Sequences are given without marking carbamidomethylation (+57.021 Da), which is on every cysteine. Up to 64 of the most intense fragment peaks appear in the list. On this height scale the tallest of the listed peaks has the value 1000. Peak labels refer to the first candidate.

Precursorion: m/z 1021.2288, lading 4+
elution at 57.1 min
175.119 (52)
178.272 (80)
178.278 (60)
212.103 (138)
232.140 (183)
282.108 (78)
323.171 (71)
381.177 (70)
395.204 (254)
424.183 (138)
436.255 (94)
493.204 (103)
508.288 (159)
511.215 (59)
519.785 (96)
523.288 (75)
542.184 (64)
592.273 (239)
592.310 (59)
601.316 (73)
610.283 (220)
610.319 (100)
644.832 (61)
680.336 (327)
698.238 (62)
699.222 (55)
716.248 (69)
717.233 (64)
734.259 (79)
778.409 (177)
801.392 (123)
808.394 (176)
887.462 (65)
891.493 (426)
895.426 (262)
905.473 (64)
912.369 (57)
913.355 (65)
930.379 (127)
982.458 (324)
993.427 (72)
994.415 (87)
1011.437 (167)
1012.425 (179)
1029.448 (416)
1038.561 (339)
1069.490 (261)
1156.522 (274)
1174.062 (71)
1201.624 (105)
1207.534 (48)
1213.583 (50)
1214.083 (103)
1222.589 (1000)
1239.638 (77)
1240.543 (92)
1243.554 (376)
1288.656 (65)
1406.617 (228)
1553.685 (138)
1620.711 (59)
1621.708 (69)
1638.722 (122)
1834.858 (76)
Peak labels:
175.119 → y1 +R
232.140 → y2 +G
395.204 → y3 +Y
508.288 → y4 +I
680.336 → y6 +GD
808.394 → y7 +Q
895.426 → y8 +S
982.458 → y9 +S
1069.490 → y10 +S
1156.522 → y11 +S
1243.554 → y12 +S
1406.617 → y13 +Y
1553.685 → y14 +F
1834.858 → y17 +PAL
1174.062 → y22++
1222.589 → y23++ +P
734.259 → b7
930.379 → b9 +PV
1029.448 → b10 +V
1240.543 → b12 +PN
1638.722 → b16
1213.583 → y23-H2O++
1214.083 → y23-NH3++
542.184 → b5-H2O
716.248 → b7-H2O
717.233 → b7-NH3
912.369 → b9-H2O
913.355 → b9-NH3
1011.437 → b10-H2O
1012.425 → b10-NH3
1620.711 → b16-H2O
1621.708 → b16-NH3
212.103 → internal PN
323.171 → internal PPQ
424.183 → internal PNPD
436.255 → internal PPQL
511.215 → internal PNPDS
523.288 → internal PPQLS
592.310 → internal PALFY
610.283 → internal PNPDSV
610.319 → internal PPQLSS
Call: EDNNSSSPVVPNPDSVPPQLSSPALFYSSSSSQGDIYGR
P(correct): 99%
Alternatives: none close
Mods: none | Formula: C175H265N47O66 | Theoretical neutral mass: 4080.8825 Da | Mass error: +0.9 ppm | Bond coverage: 20 of 38 | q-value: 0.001 | Protein: DNA replication licensing factor MCM4 (MCM4, P30665) | Species: Saccharomyces cerevisiae

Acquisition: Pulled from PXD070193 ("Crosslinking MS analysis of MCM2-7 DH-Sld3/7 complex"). Derived from Saccharomyces cerevisiae. Crosslinking mass spectrometry was used to check the 3D organisation of the phosphorylated MCM2-7 double hexamer bound to Sld3-Sld7, especially the flexible Sld3/7 regions, in support of cryo-EM models. A single BS3-crosslinked preparation was digested and fractionated by size exclusion chromatography, and each fraction was analysed by LC-MS/MS, with some fractions injected twice. Conditions of this sample: run type: fraction series; material: purified MCM2-7 double hexamer-Sld3/Sld7 protein complex; treatment: BS3 crosslinking; dose: 5 mM BS3; extract: tryptic peptides, size exclusion enriched crosslinked peptides; fraction: SEC fraction 6. Protein digestion was performed with trypsin. Data were collected on Orbitrap Fusion Lumos.